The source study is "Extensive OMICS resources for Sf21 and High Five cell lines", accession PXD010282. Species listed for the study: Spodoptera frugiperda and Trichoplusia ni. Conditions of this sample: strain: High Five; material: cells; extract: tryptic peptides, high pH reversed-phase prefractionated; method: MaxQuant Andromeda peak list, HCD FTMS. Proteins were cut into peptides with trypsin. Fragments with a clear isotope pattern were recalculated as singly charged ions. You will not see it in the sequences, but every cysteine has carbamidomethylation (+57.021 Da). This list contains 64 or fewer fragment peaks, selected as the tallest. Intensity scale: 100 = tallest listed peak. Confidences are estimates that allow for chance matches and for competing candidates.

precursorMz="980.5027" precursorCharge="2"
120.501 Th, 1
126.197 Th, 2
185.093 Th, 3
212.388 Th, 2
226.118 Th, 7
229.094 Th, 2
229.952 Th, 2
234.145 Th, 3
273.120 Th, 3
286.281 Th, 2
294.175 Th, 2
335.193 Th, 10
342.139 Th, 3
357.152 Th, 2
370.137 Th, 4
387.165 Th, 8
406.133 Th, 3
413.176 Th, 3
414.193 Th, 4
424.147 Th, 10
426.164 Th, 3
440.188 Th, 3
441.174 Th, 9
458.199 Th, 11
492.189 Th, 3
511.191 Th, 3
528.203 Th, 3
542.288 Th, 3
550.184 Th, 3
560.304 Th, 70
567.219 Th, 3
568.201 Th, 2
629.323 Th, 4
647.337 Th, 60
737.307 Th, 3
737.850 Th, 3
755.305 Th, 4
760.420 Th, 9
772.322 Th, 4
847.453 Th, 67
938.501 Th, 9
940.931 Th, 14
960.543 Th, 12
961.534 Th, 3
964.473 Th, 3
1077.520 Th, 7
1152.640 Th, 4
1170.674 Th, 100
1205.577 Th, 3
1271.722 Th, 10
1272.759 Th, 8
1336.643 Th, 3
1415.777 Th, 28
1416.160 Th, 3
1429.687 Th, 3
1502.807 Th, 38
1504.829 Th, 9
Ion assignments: 234.145 is y2 +SK | 335.193 is y3 +T | 560.304 is y5 +PQ | 647.337 is y6 +S | 760.420 is y7 +I | 847.453 is y8 +S | 960.543 is y9 +I | 1170.674 is y11 +PL | 1271.722 is y12 +T | 1415.777 is y14 +GS | 1502.807 is y15 +S | 273.120 is b3 +TGN | 387.165 is b4 +N | 458.199 is b5 +A | 629.323 is y6-H2O | 370.137 is b4-NH3 | 440.188 is b5-H2O | 441.174 is b5-NH3 | 528.203 is b6-NH3 | 772.322 is b9-H2O | 185.093 is int. SP | 226.118 is int. PQ | 229.094 is int. NN | 357.152 is int. GNNA
Putative peptide: TGNNASGSTPLISISPQTSK 99%
Modifications: none | Calculated monoisotopic mass: 1958.9909 Da | Precursor mass error: -0.0 ppm | Matched intensity: 78% | Species: Trichoplusia ni | Observed mass: 1958.991 Da